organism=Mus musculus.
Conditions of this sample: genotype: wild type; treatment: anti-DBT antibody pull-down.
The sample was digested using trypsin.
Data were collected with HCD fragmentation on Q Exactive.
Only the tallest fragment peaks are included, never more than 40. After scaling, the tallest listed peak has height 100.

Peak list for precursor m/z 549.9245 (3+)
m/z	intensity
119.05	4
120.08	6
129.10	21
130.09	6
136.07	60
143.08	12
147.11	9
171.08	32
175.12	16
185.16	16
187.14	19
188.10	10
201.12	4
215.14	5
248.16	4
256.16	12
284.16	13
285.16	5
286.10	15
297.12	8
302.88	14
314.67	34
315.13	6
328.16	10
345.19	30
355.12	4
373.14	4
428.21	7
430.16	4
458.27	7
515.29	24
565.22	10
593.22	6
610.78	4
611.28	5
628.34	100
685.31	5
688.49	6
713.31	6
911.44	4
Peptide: GSP[+15.9949]GIP[+15.9949]GDSGYP[+15.9949]GLP[+15.9949]GR
Posterior probability: 0.70
Other contenders: none found
Precursor neutral mass: 1646.752 Da
Interpreted peaks:
119.05	4	n/a
120.08	6	n/a
129.10	21	n/a
130.09	6	n/a
136.07	60	imm Y
143.08	12	internal P[+15.9949]G-CO
147.11	9	n/a
171.08	32	internal P[+15.9949]G
175.12	16	y1
185.16	16	n/a
187.14	19	n/a
188.10	10	n/a
201.12	4	n/a
215.14	5	n/a
248.16	4	n/a
256.16	12	n/a
284.16	13	internal P[+15.9949]GI
285.16	5	n/a
286.10	15	internal P[+15.9949]GD
297.12	8	b4-H2O
302.88	14	n/a
314.67	34	y6++
315.13	6	b4
328.16	10	y3-NH3
345.19	30	y3
355.12	4	n/a
373.14	4	internal P[+15.9949]GDS
428.21	7	b5
430.16	4	internal P[+15.9949]GDSG
458.27	7	y4
515.29	24	y5
565.22	10	n/a
593.22	6	internal P[+15.9949]GDSGY
610.78	4	y12++
611.28	5	y12++ iso1
628.34	100	y6
685.31	5	a8
688.49	6	n/a
713.31	6	b8
911.44	4	n/a